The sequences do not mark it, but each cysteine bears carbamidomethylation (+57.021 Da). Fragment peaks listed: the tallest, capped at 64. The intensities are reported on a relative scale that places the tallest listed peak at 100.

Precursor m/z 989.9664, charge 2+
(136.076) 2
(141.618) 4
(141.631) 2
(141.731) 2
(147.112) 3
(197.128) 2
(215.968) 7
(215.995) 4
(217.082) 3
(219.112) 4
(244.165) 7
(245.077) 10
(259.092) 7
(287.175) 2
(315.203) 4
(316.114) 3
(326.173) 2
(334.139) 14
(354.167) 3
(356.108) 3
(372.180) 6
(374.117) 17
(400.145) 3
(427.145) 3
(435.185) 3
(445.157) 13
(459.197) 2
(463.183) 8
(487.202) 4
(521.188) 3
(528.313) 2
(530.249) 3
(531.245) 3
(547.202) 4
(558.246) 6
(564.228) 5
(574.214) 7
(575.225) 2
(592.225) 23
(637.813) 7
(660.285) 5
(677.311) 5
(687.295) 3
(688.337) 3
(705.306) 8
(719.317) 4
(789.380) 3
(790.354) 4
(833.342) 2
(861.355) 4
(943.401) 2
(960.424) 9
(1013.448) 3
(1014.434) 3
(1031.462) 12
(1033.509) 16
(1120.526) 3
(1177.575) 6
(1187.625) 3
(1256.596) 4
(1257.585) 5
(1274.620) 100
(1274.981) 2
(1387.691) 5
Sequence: FADEEIPGSPFTCNVAPK, probability 99%
PTMs: only the fixed ones | Chemical formula: C88H131N21O29S | Mass error: +2.0 ppm | Share of listed intensity explained: 72% | Bond coverage: 13 of 17 | Measured neutral mass: 1977.918 Da | Stretches of unproven order: F1-A2, G8-S9, P10-F11, N14-V15
Fragment matches:
(136.076) 2 = ?
(141.618) 4 = ?
(141.631) 2 = ?
(141.731) 2 = ?
(147.112) 3 = y1
(197.128) 2 = ?
(215.968) 7 = ?
(215.995) 4 = ?
(217.082) 3 = int. DE-CO
(219.112) 4 = b2
(244.165) 7 = y2
(245.077) 10 = int. DE
(259.092) 7 = int. EE
(287.175) 2 = ?
(315.203) 4 = y3
(316.114) 3 = int. ADE
(326.173) 2 = ?
(334.139) 14 = b3
(354.167) 3 = ?
(356.108) 3 = int. DEE-H2O
(372.180) 6 = ?
(374.117) 17 = int. DEE
(400.145) 3 = ?
(427.145) 3 = ?
(435.185) 3 = a4
(445.157) 13 = int. ADEE
(459.197) 2 = ?
(463.183) 8 = b4
(487.202) 4 = int. DEEI
(521.188) 3 = ?
(528.313) 2 = y5
(530.249) 3 = ?
(531.245) 3 = ?
(547.202) 4 = ?
(558.246) 6 = ?
(564.228) 5 = a5
(574.214) 7 = b5-H2O
(575.225) 2 = ?
(592.225) 23 = b5
(637.813) 7 = y12 2+
(660.285) 5 = ?
(677.311) 5 = a6
(687.295) 3 = b6-H2O
(688.337) 3 = y6
(705.306) 8 = b6
(719.317) 4 = int. PFTCNV
(789.380) 3 = y7
(790.354) 4 = ?
(833.342) 2 = ?
(861.355) 4 = ?
(943.401) 2 = ?
(960.424) 9 = ?
(1013.448) 3 = ?
(1014.434) 3 = ?
(1031.462) 12 = ?
(1033.509) 16 = y9
(1120.526) 3 = ?
(1177.575) 6 = y11
(1187.625) 3 = ?
(1256.596) 4 = y12-H2O
(1257.585) 5 = y12-NH3
(1274.620) 100 = y12
(1274.981) 2 = ?
(1387.691) 5 = y13

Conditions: The protease here was trypsin. How were the spectra acquired? On Q Exactive HF-X, using HCD.